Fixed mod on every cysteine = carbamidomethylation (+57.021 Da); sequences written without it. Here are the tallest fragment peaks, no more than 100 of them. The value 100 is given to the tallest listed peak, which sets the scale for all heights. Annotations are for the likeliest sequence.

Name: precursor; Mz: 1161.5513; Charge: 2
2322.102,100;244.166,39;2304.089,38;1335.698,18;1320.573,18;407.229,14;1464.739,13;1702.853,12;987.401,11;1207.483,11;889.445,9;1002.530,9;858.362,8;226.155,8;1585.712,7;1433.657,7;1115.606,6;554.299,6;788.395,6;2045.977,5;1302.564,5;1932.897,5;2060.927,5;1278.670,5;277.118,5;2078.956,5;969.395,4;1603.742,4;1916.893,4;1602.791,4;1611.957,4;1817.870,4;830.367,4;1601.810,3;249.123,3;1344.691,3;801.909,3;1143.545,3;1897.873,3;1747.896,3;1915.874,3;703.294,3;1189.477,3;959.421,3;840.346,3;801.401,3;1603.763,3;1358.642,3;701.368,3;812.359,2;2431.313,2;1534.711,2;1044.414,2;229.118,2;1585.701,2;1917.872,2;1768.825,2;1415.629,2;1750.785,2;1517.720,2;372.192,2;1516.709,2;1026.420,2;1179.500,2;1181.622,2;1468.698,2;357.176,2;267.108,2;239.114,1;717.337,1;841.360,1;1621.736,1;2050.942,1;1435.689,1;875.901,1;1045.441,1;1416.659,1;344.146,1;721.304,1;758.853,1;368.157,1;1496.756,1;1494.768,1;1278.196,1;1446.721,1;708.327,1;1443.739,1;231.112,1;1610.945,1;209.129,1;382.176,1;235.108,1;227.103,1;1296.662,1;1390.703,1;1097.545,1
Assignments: y2-H2O at 226.155 | internal LD at 229.118 | internal SF at 235.108 | internal TH at 239.114 | y2 at 244.166 | a2 at 249.123 | internal HE at 267.108 | b2 at 277.118 | internal LDD at 344.146 | internal THE at 368.157 | b3-H2O at 372.192 | internal SFF at 382.176 | y3 at 407.229 | y4 at 554.299 | y5 at 701.368 | b6-H2O at 703.294 | b12-H2O++ at 708.327 | b12++ at 717.337 | b6 at 721.304 | b13-H2O++ at 758.853 | y6 at 788.395 | y13++ at 801.401 | y13++ 13C at 801.909 | a7 at 830.367 | b7-H2O at 840.346 | b7 at 858.362 | b15-H2O++ at 875.901 | y7 at 889.445 | b8-H2O at 969.395 | b8 at 987.401 | y8 at 1002.530 | b9-H2O at 1026.420 | b9 at 1044.414 | y9 at 1115.606 | a10 at 1179.500 | b10-H2O at 1189.477 | b10 at 1207.483 | y10 at 1278.670 | b11-H2O at 1302.564 | b11 at 1320.573 | y11 at 1335.698 | b12-H2O at 1415.629 | b12 at 1433.657 | y12-H2O at 1446.721 | y12 at 1464.739 | b13-H2O at 1516.709 | b13-H2O 13C at 1517.720 | b13 at 1534.711 | y13 at 1601.810 | b14-H2O at 1603.742 | b14 at 1621.736 | y14 at 1702.853 | b15-H2O at 1750.785 | b15 at 1768.825 | y15 at 1817.870 | b16-H2O at 1897.873 | b16 at 1915.874 | b16 13C at 1916.893 | y16 at 1932.897 | y17 at 2045.977 | a17 at 2050.942 | b17-H2O at 2060.927 | b17 at 2078.956 | parent at 2322.102
Peptide matches:
1) EFLDDTHEGYIITSFFYPK 99%
PTMs: none | Molecular formula: C111H152N22O33 | Mass error: -0.5 ppm | Share of listed intensity explained: 80% | From protein: Alanine--glyoxylate aminotransferase (NEMVEDRAFT_v1g170730, A7SHM7) | Location: 338-356 | Organism: Nematostella vectensis | Neutral mass: 2321.088 Da

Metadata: The sample was prepared from Nematostella vectensis. Eggs dejellied with cysteine; lysis in 8 M urea/ammonium bicarbonate, DTT/iodoacetamide, trypsin digestion, C18 StageTip desalting; nanoUHPLC 180-min gradient on 50 cm PepMap C18, Q Exactive Plus, data-dependent top-15 HCD. Proteolysis was carried out with trypsin. Processing: isotope clusters collapsed and converted to charge 1; other peaks left as measured.